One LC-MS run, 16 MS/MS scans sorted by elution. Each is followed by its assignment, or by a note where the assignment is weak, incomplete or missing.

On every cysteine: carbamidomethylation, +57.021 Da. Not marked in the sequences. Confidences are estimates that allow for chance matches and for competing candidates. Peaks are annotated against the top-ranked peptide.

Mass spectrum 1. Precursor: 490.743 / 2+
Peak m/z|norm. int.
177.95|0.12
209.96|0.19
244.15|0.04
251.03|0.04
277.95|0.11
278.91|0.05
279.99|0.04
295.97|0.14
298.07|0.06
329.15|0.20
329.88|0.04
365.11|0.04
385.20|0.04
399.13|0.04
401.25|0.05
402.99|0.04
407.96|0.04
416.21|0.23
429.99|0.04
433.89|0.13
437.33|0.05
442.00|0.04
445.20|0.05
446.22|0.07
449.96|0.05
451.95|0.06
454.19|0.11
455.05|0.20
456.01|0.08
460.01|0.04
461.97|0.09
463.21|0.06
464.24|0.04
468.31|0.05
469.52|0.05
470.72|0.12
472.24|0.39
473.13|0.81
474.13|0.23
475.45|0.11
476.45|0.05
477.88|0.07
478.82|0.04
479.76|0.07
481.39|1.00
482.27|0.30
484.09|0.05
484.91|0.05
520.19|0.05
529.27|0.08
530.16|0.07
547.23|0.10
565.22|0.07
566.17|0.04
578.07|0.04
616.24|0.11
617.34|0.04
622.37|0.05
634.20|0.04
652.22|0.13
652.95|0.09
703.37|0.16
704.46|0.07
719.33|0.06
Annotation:
  329.15 y3 +GPR
  416.21 y4 +S
  529.27 y5 +I
  616.24 y6 +S
  703.37 y7 +S
  433.89 y8^2 +Y
  277.95 b3 +GGY
  365.11 b4 +S
  565.22 b6 +SI
  652.22 b7 +S
  399.13 y4-NH3
  547.23 b6-H2O
  634.20 b7-H2O
  481.39 precursor-H2O^2
  617.34 y6 M+1
  704.46 y7 M+1
Proposed peptide: GGYSSISGPR
Estimated probability: 99%
Chemical formula: C41H65N13O15; Calculated monoisotopic mass: 979.4723 Da; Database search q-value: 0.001

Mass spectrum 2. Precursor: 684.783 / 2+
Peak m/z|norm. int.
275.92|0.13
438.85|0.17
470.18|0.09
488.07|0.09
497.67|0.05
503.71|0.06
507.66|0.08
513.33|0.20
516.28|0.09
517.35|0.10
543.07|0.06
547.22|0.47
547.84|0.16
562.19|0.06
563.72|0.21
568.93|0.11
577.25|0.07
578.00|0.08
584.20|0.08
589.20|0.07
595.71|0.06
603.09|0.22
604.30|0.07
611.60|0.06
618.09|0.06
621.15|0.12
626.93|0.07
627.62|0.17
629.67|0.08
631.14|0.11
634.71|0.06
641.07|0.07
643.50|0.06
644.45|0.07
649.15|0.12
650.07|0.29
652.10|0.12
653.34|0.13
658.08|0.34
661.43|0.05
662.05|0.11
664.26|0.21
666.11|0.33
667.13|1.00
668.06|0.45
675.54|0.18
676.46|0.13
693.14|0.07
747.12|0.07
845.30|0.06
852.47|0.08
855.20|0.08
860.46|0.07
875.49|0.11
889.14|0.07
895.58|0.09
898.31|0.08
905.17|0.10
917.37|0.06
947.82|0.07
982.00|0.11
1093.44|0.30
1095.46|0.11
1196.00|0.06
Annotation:
  517.35 y7
  664.26 y8 +F
  895.58 y11 +SSG
  1093.44 y13 +PT
  547.22 y13^2
  275.92 b2 +DC
  852.47 b8
  543.07 b5-H2O
  675.54 precursor-H2O^2
Proposed peptide: DCPTSSGFGGGGGGR
Estimated probability: 90%
Chemical formula: C53H81N19O22S; Calculated monoisotopic mass: 1367.5524 Da; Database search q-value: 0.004

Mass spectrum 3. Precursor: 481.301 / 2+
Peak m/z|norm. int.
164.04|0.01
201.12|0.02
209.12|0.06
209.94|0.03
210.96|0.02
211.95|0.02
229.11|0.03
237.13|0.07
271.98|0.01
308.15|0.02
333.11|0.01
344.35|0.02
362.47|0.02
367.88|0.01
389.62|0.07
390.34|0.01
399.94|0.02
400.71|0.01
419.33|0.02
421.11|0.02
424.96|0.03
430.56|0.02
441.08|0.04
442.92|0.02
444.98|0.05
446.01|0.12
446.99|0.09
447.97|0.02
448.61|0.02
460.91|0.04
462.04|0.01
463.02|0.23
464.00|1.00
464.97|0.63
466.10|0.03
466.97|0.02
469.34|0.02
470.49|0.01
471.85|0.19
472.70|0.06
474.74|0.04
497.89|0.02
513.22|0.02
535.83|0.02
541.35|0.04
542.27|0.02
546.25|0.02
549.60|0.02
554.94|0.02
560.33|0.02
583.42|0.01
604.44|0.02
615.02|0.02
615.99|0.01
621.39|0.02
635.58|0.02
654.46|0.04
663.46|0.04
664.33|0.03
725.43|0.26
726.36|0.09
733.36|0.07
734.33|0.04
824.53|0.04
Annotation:
  541.35 y5
  654.46 y6 +L
  725.43 y7 +A
  824.53 y8 +V
  237.13 b2 +HV
  209.12 a2
  726.36 y7 M+1
Proposed peptide: HVALPGLVR
Estimated probability: 90%
Chemical formula: C44H76N14O10; Calculated monoisotopic mass: 960.5869 Da; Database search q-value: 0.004

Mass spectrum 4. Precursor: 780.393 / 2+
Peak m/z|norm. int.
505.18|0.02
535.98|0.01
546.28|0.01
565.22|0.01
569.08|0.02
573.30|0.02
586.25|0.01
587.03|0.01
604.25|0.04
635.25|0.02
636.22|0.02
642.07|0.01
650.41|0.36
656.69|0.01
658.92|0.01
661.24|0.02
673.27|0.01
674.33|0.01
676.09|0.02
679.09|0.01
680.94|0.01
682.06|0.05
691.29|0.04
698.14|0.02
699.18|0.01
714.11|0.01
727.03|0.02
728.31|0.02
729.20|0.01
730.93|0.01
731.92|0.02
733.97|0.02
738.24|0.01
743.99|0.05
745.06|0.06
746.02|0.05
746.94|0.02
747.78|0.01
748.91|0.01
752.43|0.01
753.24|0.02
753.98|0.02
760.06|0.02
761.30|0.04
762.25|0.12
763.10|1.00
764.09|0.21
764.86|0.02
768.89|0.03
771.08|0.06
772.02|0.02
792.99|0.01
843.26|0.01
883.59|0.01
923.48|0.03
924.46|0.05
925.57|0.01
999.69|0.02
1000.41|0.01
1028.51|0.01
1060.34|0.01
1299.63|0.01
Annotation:
  650.41 y14^2
Proposed peptide: FLPGGAGEAVDVTGNR
Estimated probability: 90%
Chemical formula: C67H106N20O23; Calculated monoisotopic mass: 1558.7740 Da; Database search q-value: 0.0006

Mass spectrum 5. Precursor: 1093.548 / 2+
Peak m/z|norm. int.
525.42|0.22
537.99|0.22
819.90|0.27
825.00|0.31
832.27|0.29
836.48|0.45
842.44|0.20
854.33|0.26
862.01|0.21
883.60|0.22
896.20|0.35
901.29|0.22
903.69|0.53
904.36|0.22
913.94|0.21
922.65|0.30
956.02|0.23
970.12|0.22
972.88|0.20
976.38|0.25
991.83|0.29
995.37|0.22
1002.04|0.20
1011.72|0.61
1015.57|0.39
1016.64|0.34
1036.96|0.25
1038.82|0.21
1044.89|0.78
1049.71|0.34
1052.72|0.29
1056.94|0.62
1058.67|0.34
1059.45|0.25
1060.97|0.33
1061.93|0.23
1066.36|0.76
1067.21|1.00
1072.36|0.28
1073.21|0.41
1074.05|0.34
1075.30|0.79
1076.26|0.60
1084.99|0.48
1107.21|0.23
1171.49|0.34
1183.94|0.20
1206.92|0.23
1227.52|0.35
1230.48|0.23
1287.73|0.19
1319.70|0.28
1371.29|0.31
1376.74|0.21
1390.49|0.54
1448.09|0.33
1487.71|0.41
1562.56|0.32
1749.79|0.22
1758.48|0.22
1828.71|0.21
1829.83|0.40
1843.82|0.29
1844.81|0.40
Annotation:
  1319.70 y10
  1562.56 y12 +DK
  1843.82 y15 +PAL
  922.65 y15^2
  1015.57 y17^2 +SV
  1828.71 b16
  1844.81 y15 M+1
Proposed peptide: GVSVPALDKDQQWEFQPNK
Estimated probability: 90%
Chemical formula: C98H148N26O31; Calculated monoisotopic mass: 2185.0804 Da; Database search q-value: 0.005

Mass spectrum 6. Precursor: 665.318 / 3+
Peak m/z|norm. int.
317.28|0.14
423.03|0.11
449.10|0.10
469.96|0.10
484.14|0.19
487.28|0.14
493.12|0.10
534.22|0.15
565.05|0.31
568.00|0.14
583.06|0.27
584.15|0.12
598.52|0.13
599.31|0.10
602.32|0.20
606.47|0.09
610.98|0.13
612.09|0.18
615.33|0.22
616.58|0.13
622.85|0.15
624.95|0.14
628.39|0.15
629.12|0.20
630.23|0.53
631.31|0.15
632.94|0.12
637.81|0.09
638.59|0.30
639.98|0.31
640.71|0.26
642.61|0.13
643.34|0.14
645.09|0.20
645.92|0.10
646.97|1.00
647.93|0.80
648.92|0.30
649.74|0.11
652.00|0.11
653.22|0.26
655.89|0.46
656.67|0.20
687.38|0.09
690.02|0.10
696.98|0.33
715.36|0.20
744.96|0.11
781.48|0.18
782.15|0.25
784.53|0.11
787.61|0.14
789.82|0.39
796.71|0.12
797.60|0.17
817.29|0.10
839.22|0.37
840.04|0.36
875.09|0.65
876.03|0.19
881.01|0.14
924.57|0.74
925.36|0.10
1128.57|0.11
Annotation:
  317.28 y3 +AVK
  487.28 y5 +AV
  615.33 y6 +Q
  639.98 y11^2
  696.98 y12^2 +L
  796.71 y14^2 +SI
  602.32 b6
  715.36 b7 +L
  624.95 b11^2
  789.82 b14^2 +MQA
  839.22 b15^2 +V
  875.09 b16^2 +A
  924.57 b17^2 +V
Proposed peptide: AGCLSILCEDEMQAVAVK
Estimated probability: 90%
Chemical formula: C82H140N22O29S3; Calculated monoisotopic mass: 1992.9319 Da; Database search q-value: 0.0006

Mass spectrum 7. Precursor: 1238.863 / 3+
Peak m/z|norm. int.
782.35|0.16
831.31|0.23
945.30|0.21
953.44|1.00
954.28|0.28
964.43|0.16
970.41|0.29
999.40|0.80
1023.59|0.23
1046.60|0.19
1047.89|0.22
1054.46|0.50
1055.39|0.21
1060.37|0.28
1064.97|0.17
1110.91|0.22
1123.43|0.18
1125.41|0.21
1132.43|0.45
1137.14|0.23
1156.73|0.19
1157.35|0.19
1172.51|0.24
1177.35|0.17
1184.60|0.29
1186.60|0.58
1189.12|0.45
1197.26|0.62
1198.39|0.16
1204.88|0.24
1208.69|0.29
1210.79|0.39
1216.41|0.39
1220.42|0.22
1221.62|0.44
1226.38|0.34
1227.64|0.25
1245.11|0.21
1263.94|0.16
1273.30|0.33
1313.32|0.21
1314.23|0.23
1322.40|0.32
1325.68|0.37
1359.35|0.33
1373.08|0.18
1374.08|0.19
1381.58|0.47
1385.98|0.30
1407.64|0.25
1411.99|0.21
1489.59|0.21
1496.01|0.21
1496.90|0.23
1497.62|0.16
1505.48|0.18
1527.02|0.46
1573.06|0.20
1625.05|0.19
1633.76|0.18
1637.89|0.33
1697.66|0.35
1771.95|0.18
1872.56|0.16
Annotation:
  782.35 y6
  953.44 y8 +GN
  1054.46 y9 +T
  1125.41 y10 +A
  1226.38 y11 +T
  1325.68 y12 +V
  1221.62 y22^2
  1385.98 y26^2
  1505.48 y29^2 +PAA
  945.30 b9
  1060.37 b10 +D
  1273.30 b13 +GGV
  1489.59 b15 +DT
  1872.56 b18 +YGY
  1245.11 b24^2
  1381.58 b27^2 +TAT
  1625.05 b32^2
  1407.64 y13-NH3
  1157.35 b12-NH3
  1137.14 b22-H2O^2
  1186.60 b23-H2O^2
  1322.40 b26-H2O^2
  954.28 y8 M+1
  1055.39 y9 M+1
Proposed peptide: EGEDFQPAADGGVDTYGYSTETVVTATGNEGEYER
Estimated probability: 90%
Chemical formula: C157H228N40O65; Calculated monoisotopic mass: 3713.5765 Da; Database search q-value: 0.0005

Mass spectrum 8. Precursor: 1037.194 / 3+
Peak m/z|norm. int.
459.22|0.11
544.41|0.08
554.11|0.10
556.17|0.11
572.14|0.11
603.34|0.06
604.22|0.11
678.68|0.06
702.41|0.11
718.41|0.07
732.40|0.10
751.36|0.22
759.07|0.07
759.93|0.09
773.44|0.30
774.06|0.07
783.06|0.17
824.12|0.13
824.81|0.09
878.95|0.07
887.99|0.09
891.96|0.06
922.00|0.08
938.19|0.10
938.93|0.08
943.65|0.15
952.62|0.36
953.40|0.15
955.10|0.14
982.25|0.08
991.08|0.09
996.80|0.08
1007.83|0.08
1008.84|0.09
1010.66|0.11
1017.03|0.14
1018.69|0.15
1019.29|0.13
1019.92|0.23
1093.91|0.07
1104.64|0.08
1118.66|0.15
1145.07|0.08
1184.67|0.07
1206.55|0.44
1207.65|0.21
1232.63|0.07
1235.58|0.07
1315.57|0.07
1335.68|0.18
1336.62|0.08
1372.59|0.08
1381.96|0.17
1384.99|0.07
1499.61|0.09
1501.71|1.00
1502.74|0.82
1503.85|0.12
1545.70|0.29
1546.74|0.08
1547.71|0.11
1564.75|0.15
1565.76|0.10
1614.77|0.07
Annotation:
  1206.55 y12
  1335.68 y13 +E
  1545.70 y15 +PI
  773.44 y15^2
  824.12 y16^2 +T
  938.19 y18^2 +ID
  1184.67 y23^2
  1235.58 b13
  732.40 b15^2 +ID
  1564.75 b16 +T
  783.06 b16^2
  887.99 b18^2 +PI
  952.62 b19^2 +E
  1093.91 b22^2 +PAD
  1381.96 b27^2
  1118.66 b12-H2O
  878.95 b18-H2O^2
  943.65 b19-H2O^2
  1207.65 y12 M+1
  1336.62 y13 M+1
  1565.76 b16 M+1
Proposed peptide: KGPGTTAEPEAPVIDTPIEPADTVFDISGGK
Estimated probability: 90%
Chemical formula: C137H217N33O49; Calculated monoisotopic mass: 3108.5503 Da; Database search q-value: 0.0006

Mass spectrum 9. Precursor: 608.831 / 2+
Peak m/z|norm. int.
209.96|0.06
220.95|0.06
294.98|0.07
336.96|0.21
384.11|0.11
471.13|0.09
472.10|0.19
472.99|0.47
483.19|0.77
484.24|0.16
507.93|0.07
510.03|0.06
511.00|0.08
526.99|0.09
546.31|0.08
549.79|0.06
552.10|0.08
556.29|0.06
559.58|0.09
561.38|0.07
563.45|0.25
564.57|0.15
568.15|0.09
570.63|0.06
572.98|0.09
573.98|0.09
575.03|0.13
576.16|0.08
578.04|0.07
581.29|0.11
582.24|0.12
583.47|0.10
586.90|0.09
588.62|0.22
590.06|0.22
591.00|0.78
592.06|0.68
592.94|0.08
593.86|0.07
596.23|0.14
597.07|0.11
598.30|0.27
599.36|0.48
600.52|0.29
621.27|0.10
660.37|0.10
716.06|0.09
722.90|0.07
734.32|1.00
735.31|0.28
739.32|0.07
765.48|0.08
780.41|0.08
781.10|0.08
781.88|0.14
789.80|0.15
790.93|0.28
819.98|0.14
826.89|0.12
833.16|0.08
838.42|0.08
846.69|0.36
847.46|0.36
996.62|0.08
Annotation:
  220.95 y2 +DS
  621.27 y6
  734.32 y7 +L
  833.16 y8 +V
  384.11 b5
  483.19 b6 +V
  596.23 b7 +L
  996.62 b11
  294.98 b4-H2O
  599.36 precursor-H2O^2
  484.24 b6 M+1
  735.31 y7 M+1
Proposed peptide: AVAAAVLPFGVDS
Estimated probability: 85%
Chemical formula: C56H89N13O17; Calculated monoisotopic mass: 1215.6499 Da; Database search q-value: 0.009

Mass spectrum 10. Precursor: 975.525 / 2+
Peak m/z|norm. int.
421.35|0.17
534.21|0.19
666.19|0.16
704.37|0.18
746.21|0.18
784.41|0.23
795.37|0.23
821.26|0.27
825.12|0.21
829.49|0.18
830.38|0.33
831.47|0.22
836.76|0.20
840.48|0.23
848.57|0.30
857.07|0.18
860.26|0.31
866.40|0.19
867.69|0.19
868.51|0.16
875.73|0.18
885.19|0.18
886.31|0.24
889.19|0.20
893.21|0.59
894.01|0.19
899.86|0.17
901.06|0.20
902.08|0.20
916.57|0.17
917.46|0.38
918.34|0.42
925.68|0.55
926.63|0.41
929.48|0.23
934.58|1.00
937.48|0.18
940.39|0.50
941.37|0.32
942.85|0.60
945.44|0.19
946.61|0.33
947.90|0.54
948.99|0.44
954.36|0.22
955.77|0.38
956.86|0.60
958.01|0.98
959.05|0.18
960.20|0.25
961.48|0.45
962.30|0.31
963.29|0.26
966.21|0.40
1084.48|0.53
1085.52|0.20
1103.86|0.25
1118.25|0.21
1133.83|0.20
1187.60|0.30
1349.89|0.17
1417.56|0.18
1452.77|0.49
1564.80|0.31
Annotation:
  534.21 y4
  704.37 y6 +VA
  1084.48 y10
  1452.77 y14
  666.19 b8
  866.40 b10 +SL
  961.48 b11-H2O
  966.21 precursor-H2O^2
  962.30 b11-H2O M+1
  1085.52 y10 M+1
Proposed peptide: NPAASGPASLLPAVVAFPDR
Estimated probability: 90%
Chemical formula: C88H140N24O26; Calculated monoisotopic mass: 1949.0371 Da; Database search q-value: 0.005

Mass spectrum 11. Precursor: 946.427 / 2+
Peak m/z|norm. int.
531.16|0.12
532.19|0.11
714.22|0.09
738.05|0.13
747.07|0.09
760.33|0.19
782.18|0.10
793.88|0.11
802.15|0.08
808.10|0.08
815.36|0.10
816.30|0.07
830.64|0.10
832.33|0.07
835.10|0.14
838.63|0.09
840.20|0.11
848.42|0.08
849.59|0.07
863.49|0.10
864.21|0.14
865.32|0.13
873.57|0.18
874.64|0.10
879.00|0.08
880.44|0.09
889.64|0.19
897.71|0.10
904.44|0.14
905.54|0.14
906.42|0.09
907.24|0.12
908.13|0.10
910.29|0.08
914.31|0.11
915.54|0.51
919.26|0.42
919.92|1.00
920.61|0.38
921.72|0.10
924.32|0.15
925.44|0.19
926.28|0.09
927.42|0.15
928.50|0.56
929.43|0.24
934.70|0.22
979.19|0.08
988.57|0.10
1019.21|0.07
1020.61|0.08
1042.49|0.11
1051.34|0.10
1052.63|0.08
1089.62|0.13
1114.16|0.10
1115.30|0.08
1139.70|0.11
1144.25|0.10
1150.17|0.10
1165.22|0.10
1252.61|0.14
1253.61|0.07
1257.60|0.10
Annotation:
  531.16 y5
  760.33 y7 +TQ
  873.57 y8 +I
  988.57 y9 +D
  1089.62 y10 +T
  1252.61 y11 +Y
  830.64 y14^2 +EMM(ox)
  904.44 b7
  1019.21 b8 +D
  874.64 y8 M+1
  1253.61 y11 M+1
Proposed peptide: TMEMM(ox)YTDITQALEAK
Estimated probability: 50%
Could also be: TMEM(ox)MYTDITQALEAK - 30%; TM(ox)EMMYTDITQALEAK - 10%

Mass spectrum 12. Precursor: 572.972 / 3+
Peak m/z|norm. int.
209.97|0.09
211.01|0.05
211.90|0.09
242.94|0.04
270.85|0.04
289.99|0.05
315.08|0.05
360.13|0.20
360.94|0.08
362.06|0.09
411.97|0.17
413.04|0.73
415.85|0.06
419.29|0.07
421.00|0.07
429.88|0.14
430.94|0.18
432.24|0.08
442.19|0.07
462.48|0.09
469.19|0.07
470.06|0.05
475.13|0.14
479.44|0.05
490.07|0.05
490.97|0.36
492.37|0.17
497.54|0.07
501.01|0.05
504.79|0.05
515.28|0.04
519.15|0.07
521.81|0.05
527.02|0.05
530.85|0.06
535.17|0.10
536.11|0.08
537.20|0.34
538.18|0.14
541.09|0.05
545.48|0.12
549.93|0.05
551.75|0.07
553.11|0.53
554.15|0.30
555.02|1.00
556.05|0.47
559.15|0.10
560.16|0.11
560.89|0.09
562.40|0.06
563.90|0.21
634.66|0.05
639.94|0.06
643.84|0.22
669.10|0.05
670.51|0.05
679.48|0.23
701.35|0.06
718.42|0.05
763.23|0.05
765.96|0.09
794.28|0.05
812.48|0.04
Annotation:
  360.13 y3 +GQR
  430.94 y4 +A
  559.15 y6 +GA
  763.23 y8 +GF
  765.96 y16^2
  515.28 b5
  812.48 b8 +ALI
  643.84 b14^2
  679.48 b15^2 +A
  413.04 y4-H2O
  794.28 b8-H2O
Proposed peptide: DATLNALIAAGFGAAGQR
Estimated probability: 80%
Could also be: DATLNALLAAGFGAAGQR - 5%

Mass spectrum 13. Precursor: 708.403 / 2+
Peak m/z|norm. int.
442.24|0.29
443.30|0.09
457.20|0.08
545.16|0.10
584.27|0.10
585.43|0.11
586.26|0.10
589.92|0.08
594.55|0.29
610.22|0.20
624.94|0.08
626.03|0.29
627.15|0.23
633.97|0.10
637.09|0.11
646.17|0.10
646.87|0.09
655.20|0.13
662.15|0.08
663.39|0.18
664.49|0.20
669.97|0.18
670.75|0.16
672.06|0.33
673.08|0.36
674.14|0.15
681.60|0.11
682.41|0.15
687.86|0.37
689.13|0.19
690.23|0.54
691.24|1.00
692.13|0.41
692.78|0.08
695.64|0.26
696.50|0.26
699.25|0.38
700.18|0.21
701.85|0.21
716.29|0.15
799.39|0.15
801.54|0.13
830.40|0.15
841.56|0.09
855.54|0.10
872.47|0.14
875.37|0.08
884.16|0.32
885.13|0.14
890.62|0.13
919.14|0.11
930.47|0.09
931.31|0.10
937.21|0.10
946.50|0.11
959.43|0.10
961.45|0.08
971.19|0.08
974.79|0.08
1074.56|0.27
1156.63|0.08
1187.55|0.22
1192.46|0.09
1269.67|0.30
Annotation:
  801.54 y7
  872.47 y8 +A
  959.43 y9 +S
  1074.56 y10 +D
  1187.55 y11 +L
  594.55 y11^2
  457.20 b4
  930.47 b9
  1156.63 b11 +LL
  1269.67 b12 +I
  799.39 b8-H2O
  699.25 precursor-H2O^2
Proposed peptide: DLLDSADSILLIK
Estimated probability: 99%
Chemical formula: C63H110N14O22; Calculated monoisotopic mass: 1414.7919 Da; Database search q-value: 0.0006

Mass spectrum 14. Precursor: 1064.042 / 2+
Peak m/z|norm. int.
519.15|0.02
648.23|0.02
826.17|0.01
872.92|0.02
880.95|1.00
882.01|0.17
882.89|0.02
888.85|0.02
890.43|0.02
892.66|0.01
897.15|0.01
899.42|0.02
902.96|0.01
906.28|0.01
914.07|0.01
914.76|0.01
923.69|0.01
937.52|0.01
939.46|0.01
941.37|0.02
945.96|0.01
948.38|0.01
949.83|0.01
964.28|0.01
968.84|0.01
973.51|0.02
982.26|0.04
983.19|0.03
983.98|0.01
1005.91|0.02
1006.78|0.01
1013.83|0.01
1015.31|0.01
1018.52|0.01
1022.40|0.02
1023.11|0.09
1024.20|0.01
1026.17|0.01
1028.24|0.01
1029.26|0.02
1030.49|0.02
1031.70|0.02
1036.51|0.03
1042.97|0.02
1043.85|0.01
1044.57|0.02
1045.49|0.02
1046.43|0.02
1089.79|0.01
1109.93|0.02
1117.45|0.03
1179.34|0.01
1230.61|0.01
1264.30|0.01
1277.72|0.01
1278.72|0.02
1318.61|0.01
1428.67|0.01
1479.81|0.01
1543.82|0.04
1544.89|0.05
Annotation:
  1117.45 y9
  1543.82 y13
  1544.89 y13 M+1
Proposed peptide: VAVEGQPESIVQEIENMVR
Estimated probability: 90%
Chemical formula: C90H151N25O32S; Calculated monoisotopic mass: 2126.0678 Da; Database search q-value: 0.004

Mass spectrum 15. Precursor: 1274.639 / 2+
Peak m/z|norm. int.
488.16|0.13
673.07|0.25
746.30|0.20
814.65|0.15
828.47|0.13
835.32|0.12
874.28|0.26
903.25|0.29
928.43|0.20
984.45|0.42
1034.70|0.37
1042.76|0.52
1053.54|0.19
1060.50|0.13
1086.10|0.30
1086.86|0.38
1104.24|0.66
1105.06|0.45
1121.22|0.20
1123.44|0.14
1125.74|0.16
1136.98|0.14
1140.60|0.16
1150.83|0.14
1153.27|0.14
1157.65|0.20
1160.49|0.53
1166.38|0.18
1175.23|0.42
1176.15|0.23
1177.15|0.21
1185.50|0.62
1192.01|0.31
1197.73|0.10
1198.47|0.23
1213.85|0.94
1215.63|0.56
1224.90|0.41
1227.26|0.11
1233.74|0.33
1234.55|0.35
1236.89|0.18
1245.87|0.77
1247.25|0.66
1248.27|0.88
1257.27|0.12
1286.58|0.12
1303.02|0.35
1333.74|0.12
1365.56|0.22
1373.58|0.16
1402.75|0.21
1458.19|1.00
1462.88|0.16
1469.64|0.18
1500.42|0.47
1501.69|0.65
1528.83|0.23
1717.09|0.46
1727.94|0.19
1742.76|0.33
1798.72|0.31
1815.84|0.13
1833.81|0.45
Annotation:
  488.16 y4
  828.47 y8
  1215.63 y11 +CQV
  1727.94 y17
  1798.72 y18 +A
  928.43 y19^2 +G
  1234.55 b13
  1833.81 b18
  1815.84 b18-H2O
Proposed peptide: ITDDFTGAGAVGEVCQVIGAVVDVR
Estimated probability: 90%
Chemical formula: C109H178N30O38S; Calculated monoisotopic mass: 2547.2639 Da; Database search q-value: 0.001

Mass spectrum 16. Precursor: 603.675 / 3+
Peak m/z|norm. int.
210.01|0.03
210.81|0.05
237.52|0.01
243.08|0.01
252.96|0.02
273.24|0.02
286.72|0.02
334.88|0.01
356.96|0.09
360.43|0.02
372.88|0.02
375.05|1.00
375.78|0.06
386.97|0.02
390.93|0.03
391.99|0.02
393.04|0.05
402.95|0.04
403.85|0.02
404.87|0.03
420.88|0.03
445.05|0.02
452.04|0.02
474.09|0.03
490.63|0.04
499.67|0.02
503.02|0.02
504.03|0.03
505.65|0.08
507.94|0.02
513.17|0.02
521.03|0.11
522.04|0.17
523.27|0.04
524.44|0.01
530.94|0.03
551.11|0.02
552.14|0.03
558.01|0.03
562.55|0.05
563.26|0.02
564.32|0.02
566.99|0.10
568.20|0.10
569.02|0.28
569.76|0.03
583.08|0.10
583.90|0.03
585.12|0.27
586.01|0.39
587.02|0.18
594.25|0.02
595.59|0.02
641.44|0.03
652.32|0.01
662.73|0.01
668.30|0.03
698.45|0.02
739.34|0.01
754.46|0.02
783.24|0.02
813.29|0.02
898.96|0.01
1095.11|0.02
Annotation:
  474.09 y4
  569.02 b11^2
  668.30 b13^2 +QA
Proposed peptide: ALLDVLEILVGQAPSDR
Estimated probability: 90%
Chemical formula: C80H137N21O26; Calculated monoisotopic mass: 1808.0044 Da; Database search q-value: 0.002

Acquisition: The proteins had been digested by trypsin. Note that fragmentation was by CID. Low-resolution MS/MS; allow 0.5 m/z on fragment masses.